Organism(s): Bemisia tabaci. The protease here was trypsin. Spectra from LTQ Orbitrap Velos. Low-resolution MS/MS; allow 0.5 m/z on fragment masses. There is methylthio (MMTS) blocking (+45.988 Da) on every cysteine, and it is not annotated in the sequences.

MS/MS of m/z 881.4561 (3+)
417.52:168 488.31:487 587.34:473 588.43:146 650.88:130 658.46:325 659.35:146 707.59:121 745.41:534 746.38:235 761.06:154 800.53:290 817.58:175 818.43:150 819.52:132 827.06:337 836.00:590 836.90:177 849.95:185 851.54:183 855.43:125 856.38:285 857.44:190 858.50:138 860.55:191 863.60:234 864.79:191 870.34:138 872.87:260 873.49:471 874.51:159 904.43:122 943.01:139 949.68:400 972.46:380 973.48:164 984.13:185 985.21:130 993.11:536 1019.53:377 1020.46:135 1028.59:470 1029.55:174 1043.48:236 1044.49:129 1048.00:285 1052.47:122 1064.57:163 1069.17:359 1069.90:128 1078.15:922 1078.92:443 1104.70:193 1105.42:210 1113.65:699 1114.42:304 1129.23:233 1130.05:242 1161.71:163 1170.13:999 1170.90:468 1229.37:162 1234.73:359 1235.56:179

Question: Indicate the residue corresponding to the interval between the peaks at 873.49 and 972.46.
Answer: The difference is 98.97, which corresponds to valine (V), residue mass 99.07.

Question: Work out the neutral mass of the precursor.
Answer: Multiplying (m/z − 1.00728) by 3 gives a neutral mass of 2641.346 Da.

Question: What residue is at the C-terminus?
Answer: Arginine, symbol R.

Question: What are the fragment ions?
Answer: [(488.31, "y4"), (587.34, "y5"), (658.46, "y6"), (745.41, "y7"), (873.49, "y8"), (972.46, "y9"), (650.88, "b12^2"), (707.59, "b13^2"), (800.53, "b15^2"), (836.00, "b16^2"), (949.68, "b18^2"), (993.11, "b19^2"), (1028.59, "b20^2"), (1078.15, "b21^2"), (1113.65, "b22^2"), (1170.13, "b23^2"), (1234.73, "b24^2"), (855.43, "y8-18"), (827.06, "b16-18^2"), (984.13, "b19-18^2"), (1019.53, "b20-18^2"), (1069.17, "b21-18^2"), (1104.70, "b22-18^2"), (588.43, "y5 isotope"), (659.35, "y6 isotope"), (746.38, "y7 isotope"), (874.51, "y8 isotope"), (973.48, "y9 isotope")]

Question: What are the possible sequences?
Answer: {"IITVEDHYSQGGLGEAVQSAVALER": "98%"}

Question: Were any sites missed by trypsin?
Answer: None were missed.

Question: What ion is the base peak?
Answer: m/z 1170.13 is due to b23^2, that is, the first 23 residues (IITVEDHYSQGGLGEAVQSAVAL), charge 2+.

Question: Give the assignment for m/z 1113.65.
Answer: m/z 1113.65 corresponds to b22^2, i.e. the first 22 residues (IITVEDHYSQGGLGEAVQSAVA), charge 2+.